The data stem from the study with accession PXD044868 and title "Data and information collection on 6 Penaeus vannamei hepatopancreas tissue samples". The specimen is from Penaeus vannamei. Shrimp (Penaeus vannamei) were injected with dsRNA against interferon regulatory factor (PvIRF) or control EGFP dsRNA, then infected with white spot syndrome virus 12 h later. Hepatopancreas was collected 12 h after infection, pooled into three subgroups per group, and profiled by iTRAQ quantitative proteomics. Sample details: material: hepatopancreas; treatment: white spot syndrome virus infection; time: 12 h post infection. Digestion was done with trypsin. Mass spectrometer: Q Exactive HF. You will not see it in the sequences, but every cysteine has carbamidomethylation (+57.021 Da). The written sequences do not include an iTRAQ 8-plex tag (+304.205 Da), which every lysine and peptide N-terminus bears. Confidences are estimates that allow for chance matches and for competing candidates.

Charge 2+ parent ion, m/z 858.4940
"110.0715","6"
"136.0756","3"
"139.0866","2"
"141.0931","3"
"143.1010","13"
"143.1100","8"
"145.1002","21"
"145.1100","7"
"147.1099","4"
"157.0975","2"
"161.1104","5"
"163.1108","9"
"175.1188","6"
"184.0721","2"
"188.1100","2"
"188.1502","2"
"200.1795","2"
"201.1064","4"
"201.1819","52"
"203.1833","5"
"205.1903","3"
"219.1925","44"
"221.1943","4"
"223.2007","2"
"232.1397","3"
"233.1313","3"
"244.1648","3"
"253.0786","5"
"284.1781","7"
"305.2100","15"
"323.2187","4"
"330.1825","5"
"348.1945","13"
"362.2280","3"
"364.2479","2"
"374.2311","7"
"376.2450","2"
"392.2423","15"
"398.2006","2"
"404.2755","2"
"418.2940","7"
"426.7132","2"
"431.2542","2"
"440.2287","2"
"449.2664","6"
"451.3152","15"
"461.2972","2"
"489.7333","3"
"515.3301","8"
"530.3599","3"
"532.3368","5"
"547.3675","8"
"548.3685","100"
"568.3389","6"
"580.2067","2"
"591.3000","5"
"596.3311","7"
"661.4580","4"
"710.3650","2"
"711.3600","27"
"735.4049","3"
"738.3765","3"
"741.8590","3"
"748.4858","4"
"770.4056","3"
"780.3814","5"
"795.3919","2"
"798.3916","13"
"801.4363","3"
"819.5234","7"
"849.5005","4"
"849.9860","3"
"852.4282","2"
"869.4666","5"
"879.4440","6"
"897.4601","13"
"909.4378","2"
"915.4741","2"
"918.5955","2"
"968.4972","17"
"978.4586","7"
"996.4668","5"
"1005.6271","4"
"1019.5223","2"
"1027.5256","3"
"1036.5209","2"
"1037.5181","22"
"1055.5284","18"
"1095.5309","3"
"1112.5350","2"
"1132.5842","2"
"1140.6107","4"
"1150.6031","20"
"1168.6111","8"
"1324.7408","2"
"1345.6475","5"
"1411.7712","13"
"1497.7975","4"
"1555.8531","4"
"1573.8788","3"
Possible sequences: {"SGFDSVASIPK": "99%"}
Mods: only the fixed ones; Matched intensity: 48%; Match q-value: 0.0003; Neutral mass: 1714.973 Da
Peak annotations:
mz,ion
305.2100,tag ion
364.2479,a1+
392.2423,b1+
431.2542,b2-H2O+
449.2664,b2+
451.3152,y1+
530.3599,y2-H2O+
548.3685,y2+
568.3389,a3+
596.3311,b3+
661.4580,y3+
711.3600,b4+
748.4858,y4+
780.3814,b5-H2O+
798.3916,b5+
819.5234,y5+
849.9860,precursor-NH3++
869.4666,a6+
879.4440,b6-H2O+
897.4601,b6+
918.5955,y6+
968.4972,b7+
1005.6271,y7+
1037.5181,b8-H2O+
1055.5284,b8+
1140.6107,a9+
1150.6031,b9-H2O+
1168.6111,b9+
1324.7408,y10+